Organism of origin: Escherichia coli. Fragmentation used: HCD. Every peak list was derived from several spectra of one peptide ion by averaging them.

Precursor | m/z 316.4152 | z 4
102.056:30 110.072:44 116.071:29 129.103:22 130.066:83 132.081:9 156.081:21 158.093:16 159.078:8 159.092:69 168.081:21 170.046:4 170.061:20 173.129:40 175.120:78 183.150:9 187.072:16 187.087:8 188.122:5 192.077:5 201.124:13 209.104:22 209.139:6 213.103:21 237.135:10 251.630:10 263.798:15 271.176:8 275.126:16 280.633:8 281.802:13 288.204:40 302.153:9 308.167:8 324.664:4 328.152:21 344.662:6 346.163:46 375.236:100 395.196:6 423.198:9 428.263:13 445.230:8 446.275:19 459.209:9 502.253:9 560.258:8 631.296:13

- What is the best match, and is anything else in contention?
  #1 AHHVGEWASLR (0.99)

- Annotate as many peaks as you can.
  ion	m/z
Imm-E	102.056
Imm-H	110.072
y1-NH3	158.093
int. AS	159.078
Imm-W	159.092
int. SL-CO	173.129
y1	175.120
int. GE	187.072
y3(2+)	188.122
int. SL	201.124
b2	209.104
int. HV-CO	209.139
int. HV	237.135
b5(2+)	251.630
y2-NH3	271.176
int. HH	275.126
y2	288.204
y5-NH3(2+)	308.167
b3-H2O	328.152
b3	346.163
y3	375.236
int. HVGE	423.198
y4-H2O	428.263
b4	445.230
y4	446.275
b5	502.253
b6	631.296

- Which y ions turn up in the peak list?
  y1, y2, y3 and y4.

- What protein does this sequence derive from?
  Uncharacterized protein YccJ (yccJ, P0AB14), residues 8 to 18.